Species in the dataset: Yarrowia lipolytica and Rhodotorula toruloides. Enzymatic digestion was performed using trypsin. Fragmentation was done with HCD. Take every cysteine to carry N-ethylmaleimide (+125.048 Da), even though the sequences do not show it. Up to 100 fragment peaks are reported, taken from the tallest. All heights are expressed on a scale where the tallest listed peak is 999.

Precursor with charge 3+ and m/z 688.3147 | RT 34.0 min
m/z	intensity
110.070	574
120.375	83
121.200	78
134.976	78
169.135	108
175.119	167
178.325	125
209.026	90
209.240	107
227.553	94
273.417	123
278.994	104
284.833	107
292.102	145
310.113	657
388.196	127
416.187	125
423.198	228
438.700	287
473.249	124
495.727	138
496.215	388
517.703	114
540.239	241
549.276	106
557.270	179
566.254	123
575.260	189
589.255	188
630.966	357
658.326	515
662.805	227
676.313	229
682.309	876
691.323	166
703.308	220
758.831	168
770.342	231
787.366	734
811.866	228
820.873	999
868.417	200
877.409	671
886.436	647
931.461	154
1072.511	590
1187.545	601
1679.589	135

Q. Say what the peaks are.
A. 175.119 is y1 +R, 473.249 is y5, 658.326 is y7 +GQ, 787.366 is y8 +E, 886.436 is y9 +V, 1072.511 is y10 +W, 1187.545 is y11 +N[Deamidated], 662.805 is y12²⁺ +H, 691.323 is y13²⁺ +G, 770.342 is y15²⁺ +AS, 820.873 is y16²⁺ +T, 877.409 is y17²⁺ +L, 630.966 is y18³⁺ +H, 310.113 is b3 +DGH, 423.198 is b4 +L, 682.309 is b7 +TAS, 438.700 is b9²⁺ +GH, 496.215 is b10²⁺ +N[Deamidated], 589.255 is b11²⁺ +W, 703.308 is b13²⁺ +VE, 868.417 is y9-H2O, 811.866 is y16-H2O²⁺, 292.102 is b3-H2O, 110.070 is immonium H

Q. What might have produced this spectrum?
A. DGHLTASGHN[Deamidated]WVEGQGSGPR [secure]